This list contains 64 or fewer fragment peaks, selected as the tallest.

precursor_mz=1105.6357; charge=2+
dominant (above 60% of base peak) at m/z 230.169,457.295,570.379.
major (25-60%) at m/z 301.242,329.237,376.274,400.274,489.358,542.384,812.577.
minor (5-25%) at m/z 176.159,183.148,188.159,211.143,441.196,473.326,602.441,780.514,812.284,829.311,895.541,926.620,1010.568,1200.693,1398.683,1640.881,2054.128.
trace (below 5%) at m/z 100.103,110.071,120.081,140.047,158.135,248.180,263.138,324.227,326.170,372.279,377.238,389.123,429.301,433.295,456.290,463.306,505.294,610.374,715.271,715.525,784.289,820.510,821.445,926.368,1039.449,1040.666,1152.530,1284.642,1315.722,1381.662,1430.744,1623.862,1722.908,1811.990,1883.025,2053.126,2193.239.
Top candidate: (+229.16)-VAGIPLDDC(+57.02)NNPLLLK(+229.16)
Probability correct: 99%
Chemical formula: C93[13C]8H170N22[15N]2O28S
Error: +1.0 ppm
Matched intensity: 86%
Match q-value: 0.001
Organism: Nematostella vectensis
Neutral mass: 2209.257 Da
Interpreted peaks:
457.295	b3
570.379	b4
230.169	whole tag
376.274	y1
542.384	a4
812.577	y5
329.237	b1
489.358	y2
301.242	a1
400.274	b2
602.441	y3
1398.683	b11
1640.881	y12
895.541	b7
183.148	int IP-28
211.143	int IP
1010.568	b8
1200.693	y8
926.620	y6
780.514	b6
441.196	int PLDD
1315.722	y9
326.170	int PLD
715.271	int PLDDC(+57.02)N
372.279	a2
1381.662	b11-17
1623.862	y12-17
324.227	int IPL
1284.642	b10
429.301	a3
715.525	y4
1430.744	y10
1040.666	y7
389.123	int C(+57.02)NN

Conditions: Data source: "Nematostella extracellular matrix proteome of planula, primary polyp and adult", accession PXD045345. Species sampled: Nematostella vectensis. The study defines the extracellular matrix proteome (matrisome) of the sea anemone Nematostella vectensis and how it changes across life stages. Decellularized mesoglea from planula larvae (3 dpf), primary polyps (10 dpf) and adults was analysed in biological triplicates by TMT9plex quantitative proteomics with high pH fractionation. The sample: material: decellularized mesoglea (extracellular matrix). Proteolysis was carried out with trypsin. The peptides were measured on Q Exactive.